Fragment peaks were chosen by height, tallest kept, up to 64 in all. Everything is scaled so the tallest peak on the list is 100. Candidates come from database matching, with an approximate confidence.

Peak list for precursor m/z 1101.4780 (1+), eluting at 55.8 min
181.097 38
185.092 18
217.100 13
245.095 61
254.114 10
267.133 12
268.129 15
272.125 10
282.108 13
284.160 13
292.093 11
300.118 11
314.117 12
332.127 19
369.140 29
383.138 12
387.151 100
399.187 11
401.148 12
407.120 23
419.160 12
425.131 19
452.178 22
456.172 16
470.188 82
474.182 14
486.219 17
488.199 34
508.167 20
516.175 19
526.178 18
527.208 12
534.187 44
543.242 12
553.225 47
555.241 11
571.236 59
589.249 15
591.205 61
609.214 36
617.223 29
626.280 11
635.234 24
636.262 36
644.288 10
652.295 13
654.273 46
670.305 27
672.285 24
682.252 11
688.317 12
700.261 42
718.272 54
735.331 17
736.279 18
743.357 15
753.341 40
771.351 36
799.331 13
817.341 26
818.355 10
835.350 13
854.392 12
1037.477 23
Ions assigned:
internal-PSSD: 387.151
b5-CH4SO: 470.188
b2: 245.095
b6-CH4SO: 571.236
b7-H2O: 718.272
b5: 534.187
b2-CH4SO: 181.097
b8-CH4SO: 771.351
internal-PSSDT: 488.199
b6-H2O: 617.223
b8-H2O: 817.341
b6: 635.234
b7-CH4SO: 672.285
precursor-CH4SO: 1037.477
b5-H2O: 516.175
b3: 332.127
b7: 736.279
internal-PSSDTT: 589.249
b3-CH4SO: 268.129
a2: 217.100
b8: 835.350
b4: 419.160
y2: 267.133
internal-PSS: 272.125
internal-PSS-H2O: 254.114
Proposed peptides:
#1 M[+15.9949]PSSDTTVTF [99%]
Modified residues: oxidation on M1
Molecular formula: C46H72N10O19S
Theoretical neutral mass: 1100.4696 Da
Mass error: +1.0 ppm
Backbone bonds with an ion: 7 of 9
Measured neutral mass: 1100.471 Da

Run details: Material from Homo sapiens was analysed. Proteolytic digestion was not part of the sample preparation. Measured on Orbitrap Fusion Lumos (HCD).